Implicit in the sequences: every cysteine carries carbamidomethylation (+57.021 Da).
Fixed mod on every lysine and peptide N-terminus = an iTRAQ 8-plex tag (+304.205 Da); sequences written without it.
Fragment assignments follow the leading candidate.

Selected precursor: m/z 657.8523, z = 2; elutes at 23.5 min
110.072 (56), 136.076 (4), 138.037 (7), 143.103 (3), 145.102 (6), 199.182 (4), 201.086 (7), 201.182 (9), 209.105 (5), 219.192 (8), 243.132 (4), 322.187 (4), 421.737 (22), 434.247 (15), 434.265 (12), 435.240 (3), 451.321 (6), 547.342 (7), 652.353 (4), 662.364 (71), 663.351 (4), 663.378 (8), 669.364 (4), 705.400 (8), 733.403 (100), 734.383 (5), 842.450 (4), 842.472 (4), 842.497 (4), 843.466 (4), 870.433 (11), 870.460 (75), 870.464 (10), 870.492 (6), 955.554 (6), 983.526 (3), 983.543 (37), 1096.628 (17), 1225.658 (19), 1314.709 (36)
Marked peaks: 434.247 (b(1) +E); 547.342 (b(2) +L); 662.364 (b(3) +D); 733.403 (b(4) +A); 870.464 (b(5) +H); 983.543 (b(6) +L); 1096.628 (b(7) +L); 1225.658 (b(8) +E); 201.086 (y(2)-H2O); 955.554 (a(6)); 1314.709 (p); 209.105 (internal AH); 243.132 (internal LE); 322.187 (internal AHL); 110.072 (immonium H)
Peptide: ELDAHLLEA (confident, 99%)
Formula: C51[13C]7H95N14[15N]O19
Calculated mass: 1313.7134 Da
Bond coverage: 8 of 8
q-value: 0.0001
Protein match: Bet v I/Major latex protein domain-containing protein (Ahy_B08g090255, A0A444XZY2)
Protein positions: 147-155
Observed mass: 1313.690 Da
Order not shown by the fragments: none

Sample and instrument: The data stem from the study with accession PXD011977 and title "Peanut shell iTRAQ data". Source species: Arachis hypogaea. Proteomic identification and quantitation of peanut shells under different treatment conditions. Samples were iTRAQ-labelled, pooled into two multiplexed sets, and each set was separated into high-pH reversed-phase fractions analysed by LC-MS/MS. The digestion used trypsin. Source instrument: TripleTOF 5600.